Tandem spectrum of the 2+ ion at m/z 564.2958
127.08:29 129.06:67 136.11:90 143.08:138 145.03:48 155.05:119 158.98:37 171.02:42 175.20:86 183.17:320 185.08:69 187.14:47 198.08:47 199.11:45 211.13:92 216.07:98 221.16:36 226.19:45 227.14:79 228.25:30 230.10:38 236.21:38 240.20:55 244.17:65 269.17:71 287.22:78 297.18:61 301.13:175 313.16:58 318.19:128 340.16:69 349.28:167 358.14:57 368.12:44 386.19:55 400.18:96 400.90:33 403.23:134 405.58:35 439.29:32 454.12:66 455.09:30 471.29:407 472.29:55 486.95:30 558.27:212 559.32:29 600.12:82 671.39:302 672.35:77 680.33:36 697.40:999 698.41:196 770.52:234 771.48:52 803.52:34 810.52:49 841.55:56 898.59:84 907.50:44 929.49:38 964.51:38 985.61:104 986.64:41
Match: YGPLPEPAQR
Confidence: 99%
Elemental formula: C51H78N14O15; Cleavages seen: 6 of 9; Taxon: Mycolicibacterium smegmatis; Order not fixed by the main ion series: P5-E6, P7-Q9
Annotated peaks:
127.08 29 ?
129.06 67 ?
136.11 90 ?
143.08 138 ?
145.03 48 ?
155.05 119 ?
158.98 37 ?
171.02 42 ?
175.20 86 y1
183.17 320 ?
185.08 69 ?
187.14 47 ?
198.08 47 ?
199.11 45 ?
211.13 92 ?
216.07 98 ?
221.16 36 b2
226.19 45 ?
227.14 79 ?
228.25 30 ?
230.10 38 ?
236.21 38 ?
240.20 55 ?
244.17 65 ?
269.17 71 ?
287.22 78 ?
297.18 61 ?
301.13 175 b3-NH3 or y5^2
313.16 58 ?
318.19 128 b3
340.16 69 ?
349.28 167 y6^2
358.14 57 ?
368.12 44 ?
386.19 55 ?
400.18 96 ?
400.90 33 ?
403.23 134 a4
405.58 35 ?
439.29 32 ?
454.12 66 ?
455.09 30 ?
471.29 407 y4
472.29 55 y4 isotope
486.95 30 ?
558.27 212 ?
559.32 29 ?
600.12 82 ?
671.39 302 ?
672.35 77 ?
680.33 36 y6-NH3
697.40 999 y6
698.41 196 y6 isotope
770.52 234 ?
771.48 52 ?
803.52 34 ?
810.52 49 y7
841.55 56 ?
898.59 84 ?
907.50 44 y8
929.49 38 ?
964.51 38 y9
985.61 104 ?
986.64 41 ?

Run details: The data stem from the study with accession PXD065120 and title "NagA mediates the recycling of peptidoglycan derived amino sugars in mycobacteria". Sample origin: Mycolicibacterium smegmatis. Recorded for this sample: material: whole cells; medium: Middlebrook 7H9; time: mid-exponential phase (OD600 0.8); genotype: wild type. Cleavage enzyme: trypsin. Source instrument: Orbitrap Fusion. The fragment scans are low resolution (about ±0.5 m/z).